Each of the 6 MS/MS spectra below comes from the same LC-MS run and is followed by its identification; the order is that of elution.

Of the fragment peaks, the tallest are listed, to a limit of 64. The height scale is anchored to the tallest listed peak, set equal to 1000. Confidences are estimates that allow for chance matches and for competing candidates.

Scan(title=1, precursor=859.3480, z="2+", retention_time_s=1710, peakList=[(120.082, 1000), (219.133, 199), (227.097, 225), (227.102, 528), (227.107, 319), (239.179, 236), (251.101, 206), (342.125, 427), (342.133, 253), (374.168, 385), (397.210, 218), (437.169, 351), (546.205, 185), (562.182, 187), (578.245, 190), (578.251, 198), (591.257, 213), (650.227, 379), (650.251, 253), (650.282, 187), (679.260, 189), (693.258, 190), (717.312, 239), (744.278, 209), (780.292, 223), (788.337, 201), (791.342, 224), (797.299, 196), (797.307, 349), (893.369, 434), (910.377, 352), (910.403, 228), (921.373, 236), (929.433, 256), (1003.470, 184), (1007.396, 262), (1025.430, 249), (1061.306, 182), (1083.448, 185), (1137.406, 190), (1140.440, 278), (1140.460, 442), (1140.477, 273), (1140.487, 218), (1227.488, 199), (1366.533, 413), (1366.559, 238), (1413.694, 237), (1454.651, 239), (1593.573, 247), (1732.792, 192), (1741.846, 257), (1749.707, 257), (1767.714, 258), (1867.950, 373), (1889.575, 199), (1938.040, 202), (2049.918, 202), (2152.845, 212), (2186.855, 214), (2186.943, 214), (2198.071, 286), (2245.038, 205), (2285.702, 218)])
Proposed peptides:
1) TSEM(+15.99)NAFLDDPEFAD (probable)
Cleavages seen: 6 of 14
Labelled peaks:
m/z 578.25: y5
m/z 921.37: y8
m/z 650.25: b6
m/z 797.31: b7
m/z 910.40: b8
m/z 1025.43: b9
m/z 1140.46: b10
m/z 1366.56: b12
m/z 562.18: b5-NH3
m/z 780.29: b7-NH3
m/z 893.37: b8-NH3
m/z 342.13: internal DPE
m/z 120.08: immonium F

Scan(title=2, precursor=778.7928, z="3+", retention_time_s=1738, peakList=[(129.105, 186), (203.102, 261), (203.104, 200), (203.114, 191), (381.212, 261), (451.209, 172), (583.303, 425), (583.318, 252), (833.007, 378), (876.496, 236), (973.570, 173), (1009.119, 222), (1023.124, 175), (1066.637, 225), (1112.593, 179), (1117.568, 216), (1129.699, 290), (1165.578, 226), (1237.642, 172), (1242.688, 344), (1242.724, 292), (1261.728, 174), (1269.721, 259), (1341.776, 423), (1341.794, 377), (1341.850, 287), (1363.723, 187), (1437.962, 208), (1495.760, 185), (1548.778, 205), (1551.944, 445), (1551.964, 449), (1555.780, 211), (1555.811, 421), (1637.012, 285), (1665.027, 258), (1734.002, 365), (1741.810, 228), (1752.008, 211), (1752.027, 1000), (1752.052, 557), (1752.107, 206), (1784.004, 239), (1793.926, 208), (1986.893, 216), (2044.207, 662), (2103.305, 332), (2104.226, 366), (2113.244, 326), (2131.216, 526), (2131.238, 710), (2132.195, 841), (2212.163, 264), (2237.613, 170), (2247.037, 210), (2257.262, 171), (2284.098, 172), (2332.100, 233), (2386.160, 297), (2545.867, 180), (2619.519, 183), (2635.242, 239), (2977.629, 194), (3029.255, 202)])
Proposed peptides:
1) VPERPRPTPVLVPLISPPVSPS (probable)
Cleavages seen: 8 of 21
Labelled peaks:
m/z 203.10: y2
m/z 583.30: y6
m/z 1242.72: b11
m/z 1341.79: b12
m/z 1551.94: b14
m/z 1665.03: b15
m/z 833.01: b15²⁺
m/z 1752.05: b16
m/z 973.57: b18²⁺
m/z 1023.12: b19²⁺
m/z 1066.64: b20²⁺
m/z 1637.01: a15

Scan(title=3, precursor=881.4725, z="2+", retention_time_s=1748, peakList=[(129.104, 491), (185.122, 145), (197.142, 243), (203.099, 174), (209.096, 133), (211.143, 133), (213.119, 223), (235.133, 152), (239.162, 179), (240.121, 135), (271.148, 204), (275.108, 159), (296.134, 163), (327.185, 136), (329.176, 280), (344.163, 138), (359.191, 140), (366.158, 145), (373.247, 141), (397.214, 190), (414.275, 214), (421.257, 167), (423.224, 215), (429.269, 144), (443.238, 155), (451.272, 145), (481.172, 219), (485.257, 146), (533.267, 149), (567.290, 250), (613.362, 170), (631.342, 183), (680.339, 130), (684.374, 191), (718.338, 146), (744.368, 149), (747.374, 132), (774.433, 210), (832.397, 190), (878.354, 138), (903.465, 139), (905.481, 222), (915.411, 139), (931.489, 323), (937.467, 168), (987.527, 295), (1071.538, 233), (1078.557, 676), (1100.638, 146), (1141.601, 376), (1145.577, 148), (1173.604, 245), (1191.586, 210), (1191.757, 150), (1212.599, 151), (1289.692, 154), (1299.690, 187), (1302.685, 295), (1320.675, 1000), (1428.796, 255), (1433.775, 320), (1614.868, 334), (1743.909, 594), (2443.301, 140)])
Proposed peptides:
1) KAEIELFVNRLDSVE (probable)
Cleavages seen: 6 of 14
Labelled peaks:
m/z 931.49: y8
m/z 1078.56: y9
m/z 1320.68: y11
m/z 1433.78: y12
m/z 329.18: b3
m/z 1428.80: b12
m/z 1614.87: b14
m/z 1173.60: y10-H2O
m/z 1302.69: y11-H2O

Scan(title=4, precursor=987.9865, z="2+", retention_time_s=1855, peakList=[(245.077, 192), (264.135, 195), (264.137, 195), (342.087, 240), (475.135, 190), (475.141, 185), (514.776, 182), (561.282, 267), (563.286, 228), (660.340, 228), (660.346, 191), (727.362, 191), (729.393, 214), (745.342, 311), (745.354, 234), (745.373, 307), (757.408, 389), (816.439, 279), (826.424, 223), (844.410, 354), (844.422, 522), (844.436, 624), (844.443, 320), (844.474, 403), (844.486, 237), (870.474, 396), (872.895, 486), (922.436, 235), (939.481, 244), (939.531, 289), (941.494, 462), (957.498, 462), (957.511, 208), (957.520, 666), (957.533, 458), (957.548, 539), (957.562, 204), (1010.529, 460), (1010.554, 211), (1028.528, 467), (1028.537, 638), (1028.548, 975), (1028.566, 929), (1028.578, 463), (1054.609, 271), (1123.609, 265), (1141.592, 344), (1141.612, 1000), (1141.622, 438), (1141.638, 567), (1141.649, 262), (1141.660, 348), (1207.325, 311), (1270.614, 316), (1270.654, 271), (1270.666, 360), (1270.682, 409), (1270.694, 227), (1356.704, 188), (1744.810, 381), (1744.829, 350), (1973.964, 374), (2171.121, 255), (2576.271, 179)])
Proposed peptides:
1) SPPGPHTAVLALEDEDDVL (probable)
Cleavages seen: 8 of 18
Labelled peaks:
m/z 745.35: b8
m/z 844.44: b9
m/z 957.51: b10
m/z 1028.55: b11
m/z 514.78: b11²⁺
m/z 1141.64: b12
m/z 1270.68: b13
m/z 1744.81: b17
m/z 872.90: b17²⁺
m/z 922.44: b18²⁺
m/z 264.14: b3-H2O
m/z 727.36: b8-H2O
m/z 826.42: b9-H2O
m/z 1010.55: b11-H2O
m/z 1123.61: b12-H2O
m/z 816.44: a9

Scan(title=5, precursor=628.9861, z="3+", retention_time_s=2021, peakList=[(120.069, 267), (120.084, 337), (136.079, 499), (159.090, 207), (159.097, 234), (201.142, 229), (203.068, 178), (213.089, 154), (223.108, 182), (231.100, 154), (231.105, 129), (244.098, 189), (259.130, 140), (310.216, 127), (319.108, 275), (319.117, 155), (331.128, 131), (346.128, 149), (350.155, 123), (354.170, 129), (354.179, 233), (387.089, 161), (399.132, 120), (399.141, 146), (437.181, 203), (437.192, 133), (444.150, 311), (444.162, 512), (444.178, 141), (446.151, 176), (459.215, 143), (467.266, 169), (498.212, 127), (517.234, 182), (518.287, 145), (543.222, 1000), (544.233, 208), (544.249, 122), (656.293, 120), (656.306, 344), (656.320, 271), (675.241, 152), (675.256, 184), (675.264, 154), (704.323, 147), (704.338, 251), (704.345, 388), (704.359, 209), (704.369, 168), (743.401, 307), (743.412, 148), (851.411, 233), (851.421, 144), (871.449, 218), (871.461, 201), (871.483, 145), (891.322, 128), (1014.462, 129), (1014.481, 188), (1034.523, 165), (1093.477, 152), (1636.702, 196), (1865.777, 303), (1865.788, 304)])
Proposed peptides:
1) LPQQYLQYFDAKELE (probable)
Cleavages seen: 6 of 14
Labelled peaks:
m/z 518.29: y4
m/z 704.35: y6
m/z 851.41: y7
m/z 1014.48: y8
m/z 467.27: b4
m/z 743.41: b6
m/z 871.46: b7
m/z 1034.52: b8

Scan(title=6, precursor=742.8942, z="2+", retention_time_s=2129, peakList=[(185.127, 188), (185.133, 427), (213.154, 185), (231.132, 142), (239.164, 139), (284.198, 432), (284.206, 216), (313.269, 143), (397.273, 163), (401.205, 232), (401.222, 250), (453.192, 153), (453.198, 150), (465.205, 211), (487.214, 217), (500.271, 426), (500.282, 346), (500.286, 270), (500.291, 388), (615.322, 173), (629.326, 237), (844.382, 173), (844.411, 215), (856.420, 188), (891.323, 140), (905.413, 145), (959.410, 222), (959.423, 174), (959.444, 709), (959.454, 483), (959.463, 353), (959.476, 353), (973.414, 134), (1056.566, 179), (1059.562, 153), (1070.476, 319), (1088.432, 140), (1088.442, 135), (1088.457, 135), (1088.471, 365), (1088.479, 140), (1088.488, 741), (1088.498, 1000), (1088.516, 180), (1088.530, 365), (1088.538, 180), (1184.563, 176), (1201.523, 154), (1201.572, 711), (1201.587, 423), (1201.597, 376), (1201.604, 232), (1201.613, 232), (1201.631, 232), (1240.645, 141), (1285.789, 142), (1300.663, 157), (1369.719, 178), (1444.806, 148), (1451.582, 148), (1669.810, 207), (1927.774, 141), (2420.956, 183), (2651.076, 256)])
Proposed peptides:
1) LAVLECLQDVREP (confident)
Cleavages seen: 8 of 12
Labelled peaks:
m/z 401.22: y3
m/z 500.28: y4
m/z 959.46: y8
m/z 1088.50: y9
m/z 1201.59: y10
m/z 1300.66: y11
m/z 185.13: b2
m/z 284.20: b3
m/z 397.27: b4
m/z 629.33: b6
m/z 1369.72: b12
m/z 1070.48: y9-H2O
m/z 1184.56: y10-NH3

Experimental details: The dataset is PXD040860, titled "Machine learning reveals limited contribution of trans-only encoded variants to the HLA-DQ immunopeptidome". Sample origin: Homo sapiens. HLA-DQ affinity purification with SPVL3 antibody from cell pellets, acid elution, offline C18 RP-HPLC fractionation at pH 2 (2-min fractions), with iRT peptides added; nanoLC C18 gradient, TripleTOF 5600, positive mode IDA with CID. Protease: none. Acquisition instrument: TripleTOF 5600.